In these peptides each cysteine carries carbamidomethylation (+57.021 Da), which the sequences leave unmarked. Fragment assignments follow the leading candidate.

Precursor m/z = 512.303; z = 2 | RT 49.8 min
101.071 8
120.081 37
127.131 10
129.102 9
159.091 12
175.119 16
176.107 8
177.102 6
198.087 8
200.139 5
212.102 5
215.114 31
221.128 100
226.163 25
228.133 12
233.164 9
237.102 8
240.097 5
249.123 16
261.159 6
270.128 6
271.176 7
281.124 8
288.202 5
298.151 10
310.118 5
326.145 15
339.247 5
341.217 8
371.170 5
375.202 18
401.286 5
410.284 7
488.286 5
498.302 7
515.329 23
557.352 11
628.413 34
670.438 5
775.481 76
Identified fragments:
  175.119 y1
  288.202 y2
  401.286 y3
  515.329 y4
  628.413 y5
  775.481 y6
  249.123 b2
  271.176 y2-NH3
  498.302 y4-NH3
  221.128 a2
  200.139 internal-LN-CO
  228.133 internal-LN
  233.164 internal-FL-CO
  261.159 internal-FL
  341.217 internal-LNL
  375.202 internal-FLN
  488.286 internal-FLNL
  120.081 F immonium
Best candidate: TFFLNLIR
Confidence in the match: almost certain
PTMs: none | Chemical formula: C50H78N12O11 | Calculated monoisotopic mass: 1022.5913 Da | Share of listed intensity explained: 65% | Bonds covered: 6 of 7 | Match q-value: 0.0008 | Source protein: ATP-binding protein (KCV87_33875, A0AA45L6K2) | Position in protein: 68-75 | Taxon: Actinosynnema pretiosum | Order not fixed by the main ion series: T1-F2

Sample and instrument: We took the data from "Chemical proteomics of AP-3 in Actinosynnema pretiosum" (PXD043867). Taxon: Actinosynnema pretiosum. The sample: strain: ATCC 31280; material: mycelium cell lysate; genotype: wild type; extract: photoaffinity probe pull-down, streptavidin enrichment; tmt mix: dead-YNE control probe (126) and QG-YNE AP-3 probe (127). Cleavage enzyme: trypsin. Fragmentation: HCD; instrument: Orbitrap Fusion Lumos.